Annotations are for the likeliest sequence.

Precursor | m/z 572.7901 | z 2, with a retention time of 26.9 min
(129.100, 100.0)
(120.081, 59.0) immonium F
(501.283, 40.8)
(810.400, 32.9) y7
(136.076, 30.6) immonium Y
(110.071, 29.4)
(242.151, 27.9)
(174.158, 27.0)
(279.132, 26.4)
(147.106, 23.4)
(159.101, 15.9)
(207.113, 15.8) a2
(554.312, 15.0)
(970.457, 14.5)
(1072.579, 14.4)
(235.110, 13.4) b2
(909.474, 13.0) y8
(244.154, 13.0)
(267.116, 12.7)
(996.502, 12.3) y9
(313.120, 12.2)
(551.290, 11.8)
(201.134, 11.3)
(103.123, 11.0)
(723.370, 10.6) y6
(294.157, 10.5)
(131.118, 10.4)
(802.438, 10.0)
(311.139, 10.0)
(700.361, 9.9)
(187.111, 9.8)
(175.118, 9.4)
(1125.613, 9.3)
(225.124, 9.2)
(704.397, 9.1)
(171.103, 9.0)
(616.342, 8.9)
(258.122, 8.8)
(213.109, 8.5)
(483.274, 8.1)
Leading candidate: FSVSGDYQLK as its M+1 isotope
Match confidence: 85%
Competing matches: none close
Elemental formula: C52H78N12O17
Calculated monoisotopic mass: 1142.5608 Da
Stretches of unproven order: G5-K10

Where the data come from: The protease used was trypsin.